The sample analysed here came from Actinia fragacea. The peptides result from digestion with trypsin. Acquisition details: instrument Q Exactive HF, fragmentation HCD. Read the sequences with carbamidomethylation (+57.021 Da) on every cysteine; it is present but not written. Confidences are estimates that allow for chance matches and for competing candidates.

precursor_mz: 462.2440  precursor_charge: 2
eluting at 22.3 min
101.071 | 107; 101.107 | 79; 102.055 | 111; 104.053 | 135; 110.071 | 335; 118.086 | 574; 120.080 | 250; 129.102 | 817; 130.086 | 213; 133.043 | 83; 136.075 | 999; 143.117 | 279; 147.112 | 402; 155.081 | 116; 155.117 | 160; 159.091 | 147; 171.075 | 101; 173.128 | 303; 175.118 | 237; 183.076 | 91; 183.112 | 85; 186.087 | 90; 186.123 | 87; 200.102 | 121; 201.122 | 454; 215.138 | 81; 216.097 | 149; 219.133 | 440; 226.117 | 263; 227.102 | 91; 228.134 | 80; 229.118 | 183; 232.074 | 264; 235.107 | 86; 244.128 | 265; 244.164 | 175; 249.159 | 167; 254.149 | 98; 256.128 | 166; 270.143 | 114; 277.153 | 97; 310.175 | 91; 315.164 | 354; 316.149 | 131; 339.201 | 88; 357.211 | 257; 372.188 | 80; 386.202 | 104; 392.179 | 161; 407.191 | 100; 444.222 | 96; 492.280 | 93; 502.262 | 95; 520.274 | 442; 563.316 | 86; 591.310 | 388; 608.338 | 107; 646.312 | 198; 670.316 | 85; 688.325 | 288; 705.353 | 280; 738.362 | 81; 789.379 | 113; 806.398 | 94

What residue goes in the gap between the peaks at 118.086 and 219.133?
Taking the difference yields 101.047, in agreement with threonine (T), residue mass 101.048.

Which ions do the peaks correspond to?
118.086 y1 +V | 219.133 y2 +T | 244.128 b2 +KD | 357.211 b3 +L | 520.274 b4 +Y | 591.310 b5 +A | 705.353 b6 +N | 806.398 b7 +T | 201.122 y2-H2O | 315.164 y3-H2O | 316.149 y3-NH3 | 386.202 y4-H2O | 226.117 b2-H2O | 227.102 b2-NH3 | 339.201 b3-H2O | 502.262 b4-H2O | 688.325 b6-NH3 | 789.379 b7-NH3 | 101.107 a1 | 492.280 a4 | 563.316 a5 | 186.087 int AN | 216.097 int NT | 229.118 int DL | 235.107 int YA | 249.159 int LY-CO | 277.153 int LY | 392.179 int DLY | 136.075 immonium Y

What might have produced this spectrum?
KDLYANTV
Probability correct: 0.99

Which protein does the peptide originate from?
Actin, cytoplasmic 1-like (LOC116295044, A0A6P8I139, Actinia tenebrosa), residues 292 to 299; it is shared, with other genes numbering 3.

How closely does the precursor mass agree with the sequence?
Referenced to the computed m/z of 462.2453, the error is -2.8 ppm.

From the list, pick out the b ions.
b2, b3, b4, b5, b6 and b7.